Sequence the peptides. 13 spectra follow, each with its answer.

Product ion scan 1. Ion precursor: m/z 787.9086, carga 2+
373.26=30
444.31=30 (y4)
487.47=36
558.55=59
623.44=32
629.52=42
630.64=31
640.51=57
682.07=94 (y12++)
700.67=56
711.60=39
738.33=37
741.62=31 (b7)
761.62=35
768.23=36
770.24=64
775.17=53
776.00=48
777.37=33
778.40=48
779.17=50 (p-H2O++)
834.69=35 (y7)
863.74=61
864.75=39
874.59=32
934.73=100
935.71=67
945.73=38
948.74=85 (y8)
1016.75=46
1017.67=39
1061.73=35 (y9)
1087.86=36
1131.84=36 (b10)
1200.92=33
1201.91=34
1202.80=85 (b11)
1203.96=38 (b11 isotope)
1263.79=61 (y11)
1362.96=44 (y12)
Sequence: VIVSDINDFQAPEK - high
Modified residues: none; Error: +2.4 ppm; Cleavages seen: 7 of 13

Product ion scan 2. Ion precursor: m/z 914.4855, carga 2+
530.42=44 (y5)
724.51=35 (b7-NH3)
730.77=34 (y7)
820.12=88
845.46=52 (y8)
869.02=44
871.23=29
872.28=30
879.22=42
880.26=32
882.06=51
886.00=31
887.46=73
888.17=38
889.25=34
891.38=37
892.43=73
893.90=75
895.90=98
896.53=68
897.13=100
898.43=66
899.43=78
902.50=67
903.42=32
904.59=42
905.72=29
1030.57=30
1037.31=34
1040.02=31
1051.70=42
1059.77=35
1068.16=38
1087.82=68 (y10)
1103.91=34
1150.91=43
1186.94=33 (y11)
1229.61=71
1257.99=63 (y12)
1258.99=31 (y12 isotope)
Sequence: NTEIIAVNQDSLGIQGR - fairly high
Modified residues: none; Error: +4.3 ppm; Cleavages seen: 6 of 16

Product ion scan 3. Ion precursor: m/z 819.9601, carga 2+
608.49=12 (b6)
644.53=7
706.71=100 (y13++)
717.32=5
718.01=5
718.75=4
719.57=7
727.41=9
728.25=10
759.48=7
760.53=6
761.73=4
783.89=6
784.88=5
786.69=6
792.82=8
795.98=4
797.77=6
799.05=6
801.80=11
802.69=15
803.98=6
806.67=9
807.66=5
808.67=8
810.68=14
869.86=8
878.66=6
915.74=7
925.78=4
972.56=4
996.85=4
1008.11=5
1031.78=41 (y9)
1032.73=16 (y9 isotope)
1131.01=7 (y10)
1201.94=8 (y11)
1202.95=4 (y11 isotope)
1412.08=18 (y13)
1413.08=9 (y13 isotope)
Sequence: VQPIAVPM(ox)LGIDELK - fairly high
Modified residues: oxidation on M8; Error: -0.4 ppm; Cleavages seen: 4 of 14

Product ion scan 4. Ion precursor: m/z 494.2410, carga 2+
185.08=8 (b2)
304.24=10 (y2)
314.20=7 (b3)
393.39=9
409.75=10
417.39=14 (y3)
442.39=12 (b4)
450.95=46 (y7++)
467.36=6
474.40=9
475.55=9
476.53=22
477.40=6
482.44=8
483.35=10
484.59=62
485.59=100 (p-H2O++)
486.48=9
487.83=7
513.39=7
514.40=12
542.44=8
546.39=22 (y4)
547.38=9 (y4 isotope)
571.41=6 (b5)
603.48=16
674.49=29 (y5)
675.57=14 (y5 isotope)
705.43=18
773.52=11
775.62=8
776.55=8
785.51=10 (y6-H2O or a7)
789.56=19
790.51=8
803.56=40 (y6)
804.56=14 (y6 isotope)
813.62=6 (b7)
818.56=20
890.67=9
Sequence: SPEQELER - high
Modified residues: none; Error: +0.6 ppm; Cleavages seen: 7 of 7

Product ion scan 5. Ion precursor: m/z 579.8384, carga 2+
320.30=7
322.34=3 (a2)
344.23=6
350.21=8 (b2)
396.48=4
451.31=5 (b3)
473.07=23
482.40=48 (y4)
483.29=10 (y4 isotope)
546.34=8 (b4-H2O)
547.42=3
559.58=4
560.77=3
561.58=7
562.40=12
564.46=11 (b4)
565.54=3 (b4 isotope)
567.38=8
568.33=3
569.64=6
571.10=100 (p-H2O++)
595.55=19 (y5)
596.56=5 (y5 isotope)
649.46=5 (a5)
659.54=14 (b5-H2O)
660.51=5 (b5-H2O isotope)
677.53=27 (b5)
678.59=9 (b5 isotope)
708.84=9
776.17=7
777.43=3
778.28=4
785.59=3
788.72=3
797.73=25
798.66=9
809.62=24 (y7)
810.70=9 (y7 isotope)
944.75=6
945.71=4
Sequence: YWTILPPLR - high
Modified residues: none; Error: +2.2 ppm; Cleavages seen: 4 of 8

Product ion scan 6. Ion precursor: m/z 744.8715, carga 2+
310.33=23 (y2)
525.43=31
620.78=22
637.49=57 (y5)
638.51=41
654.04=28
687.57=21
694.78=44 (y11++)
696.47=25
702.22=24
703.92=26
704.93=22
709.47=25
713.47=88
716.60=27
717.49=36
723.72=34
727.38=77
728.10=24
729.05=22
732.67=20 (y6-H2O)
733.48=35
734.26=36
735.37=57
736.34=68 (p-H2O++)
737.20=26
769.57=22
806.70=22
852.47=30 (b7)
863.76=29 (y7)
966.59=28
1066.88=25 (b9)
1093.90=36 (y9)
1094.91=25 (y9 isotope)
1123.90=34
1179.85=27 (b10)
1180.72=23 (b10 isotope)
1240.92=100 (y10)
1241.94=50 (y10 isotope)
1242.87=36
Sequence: TM(ox)M(ox)DDLITLIYK - high
Modified residues: oxidation on M2 and oxidation on M3; Error: +2.2 ppm; Cleavages seen: 7 of 11; Protein's organism: Selaginella moellendorffii

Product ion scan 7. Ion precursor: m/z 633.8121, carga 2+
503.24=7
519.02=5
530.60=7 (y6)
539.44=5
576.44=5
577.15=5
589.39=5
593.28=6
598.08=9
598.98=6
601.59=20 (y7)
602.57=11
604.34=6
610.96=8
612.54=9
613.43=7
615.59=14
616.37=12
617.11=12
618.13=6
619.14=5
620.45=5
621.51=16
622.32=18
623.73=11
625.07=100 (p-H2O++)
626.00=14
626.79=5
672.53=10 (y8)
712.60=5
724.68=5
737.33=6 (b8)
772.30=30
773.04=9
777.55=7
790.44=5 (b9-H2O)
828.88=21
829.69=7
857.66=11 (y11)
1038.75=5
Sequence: FDM(ox)GGAAAALGAAK - fairly high
Modified residues: oxidation on M3; Error: +1.8 ppm; Cleavages seen: 4 of 13

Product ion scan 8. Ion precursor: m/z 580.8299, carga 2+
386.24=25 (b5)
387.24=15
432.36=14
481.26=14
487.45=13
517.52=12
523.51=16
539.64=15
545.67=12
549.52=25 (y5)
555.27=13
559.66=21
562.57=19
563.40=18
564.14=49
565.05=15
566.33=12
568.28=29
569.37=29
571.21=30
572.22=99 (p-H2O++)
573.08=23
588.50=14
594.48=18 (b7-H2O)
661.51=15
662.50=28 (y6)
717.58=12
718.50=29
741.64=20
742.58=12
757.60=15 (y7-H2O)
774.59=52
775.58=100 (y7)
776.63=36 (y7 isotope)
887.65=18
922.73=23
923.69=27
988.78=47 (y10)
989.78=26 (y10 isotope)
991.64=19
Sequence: TAGGVLLTDSVK - fairly high
Modified residues: none; Error: +0.3 ppm; Cleavages seen: 4 of 11

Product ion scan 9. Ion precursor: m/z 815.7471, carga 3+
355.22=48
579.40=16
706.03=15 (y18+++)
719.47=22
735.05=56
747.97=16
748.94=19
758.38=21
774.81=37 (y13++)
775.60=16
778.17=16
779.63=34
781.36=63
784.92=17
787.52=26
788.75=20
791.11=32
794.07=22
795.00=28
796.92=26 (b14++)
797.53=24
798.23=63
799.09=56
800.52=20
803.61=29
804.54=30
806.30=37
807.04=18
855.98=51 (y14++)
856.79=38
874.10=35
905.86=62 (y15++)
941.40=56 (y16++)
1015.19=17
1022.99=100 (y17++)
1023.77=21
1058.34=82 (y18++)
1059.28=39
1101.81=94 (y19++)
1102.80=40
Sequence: NESAYAVYQNHLSDRPVNVLR - fairly high
Modified residues: none; Error: -0.1 ppm; Cleavages seen: 8 of 20

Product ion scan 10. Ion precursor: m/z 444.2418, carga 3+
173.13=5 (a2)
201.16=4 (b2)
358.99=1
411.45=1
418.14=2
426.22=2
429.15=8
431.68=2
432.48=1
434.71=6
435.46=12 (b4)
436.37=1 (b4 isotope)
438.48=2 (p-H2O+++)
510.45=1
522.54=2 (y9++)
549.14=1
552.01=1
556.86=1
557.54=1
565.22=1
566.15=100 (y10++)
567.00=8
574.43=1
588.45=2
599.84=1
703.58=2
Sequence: TVSFDGTLVVHR - fairly high
Modified residues: none; Error: -0.4 ppm; Cleavages seen: 3 of 11

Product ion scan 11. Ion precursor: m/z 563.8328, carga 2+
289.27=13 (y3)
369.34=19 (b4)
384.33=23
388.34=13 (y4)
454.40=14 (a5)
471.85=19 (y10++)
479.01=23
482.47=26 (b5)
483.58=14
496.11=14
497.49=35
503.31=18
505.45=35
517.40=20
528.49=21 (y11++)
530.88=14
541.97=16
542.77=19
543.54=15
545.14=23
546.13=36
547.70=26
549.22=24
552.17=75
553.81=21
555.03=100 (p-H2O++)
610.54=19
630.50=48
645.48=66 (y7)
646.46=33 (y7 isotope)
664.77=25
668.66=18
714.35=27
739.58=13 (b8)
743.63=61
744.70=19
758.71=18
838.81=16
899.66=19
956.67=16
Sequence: ALLALGEAVGGR - high
Modified residues: none; Error: +0.4 ppm; Cleavages seen: 6 of 11

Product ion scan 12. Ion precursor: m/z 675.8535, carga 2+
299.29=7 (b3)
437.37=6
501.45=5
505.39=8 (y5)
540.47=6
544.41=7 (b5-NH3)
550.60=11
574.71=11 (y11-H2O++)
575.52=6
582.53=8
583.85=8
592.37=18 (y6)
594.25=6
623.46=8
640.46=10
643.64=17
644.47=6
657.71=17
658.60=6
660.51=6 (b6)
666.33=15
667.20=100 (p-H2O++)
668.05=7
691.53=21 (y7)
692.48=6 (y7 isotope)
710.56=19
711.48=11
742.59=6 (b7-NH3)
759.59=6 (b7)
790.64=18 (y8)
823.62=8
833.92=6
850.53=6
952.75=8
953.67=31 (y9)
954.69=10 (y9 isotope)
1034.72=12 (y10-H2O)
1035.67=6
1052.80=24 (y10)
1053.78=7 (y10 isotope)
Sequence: QGIVYVVSSADGR - high
Modified residues: none; Error: -1.1 ppm; Cleavages seen: 6 of 12

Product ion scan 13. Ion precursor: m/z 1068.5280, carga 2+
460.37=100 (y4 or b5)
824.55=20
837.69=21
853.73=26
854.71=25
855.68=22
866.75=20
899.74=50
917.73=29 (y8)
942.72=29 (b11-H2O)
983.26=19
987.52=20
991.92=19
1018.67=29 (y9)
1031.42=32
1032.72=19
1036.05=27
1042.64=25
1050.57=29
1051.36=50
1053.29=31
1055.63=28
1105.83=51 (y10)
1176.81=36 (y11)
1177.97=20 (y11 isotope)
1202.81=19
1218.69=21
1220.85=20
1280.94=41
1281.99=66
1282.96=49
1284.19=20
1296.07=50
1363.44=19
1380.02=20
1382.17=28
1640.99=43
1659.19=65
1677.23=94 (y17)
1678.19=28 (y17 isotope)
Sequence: SLATSASSALAASTWDGVPSEK - fairly high
Modified residues: none; Error: +1.5 ppm; Cleavages seen: 5 of 21

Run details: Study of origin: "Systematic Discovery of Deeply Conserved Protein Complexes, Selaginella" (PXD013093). Sample origin: Selaginella moellendorffii. Peptides were generated by digestion with trypsin. Run on Orbitrap Fusion Lumos. Fragment tolerance: 0.5 m/z.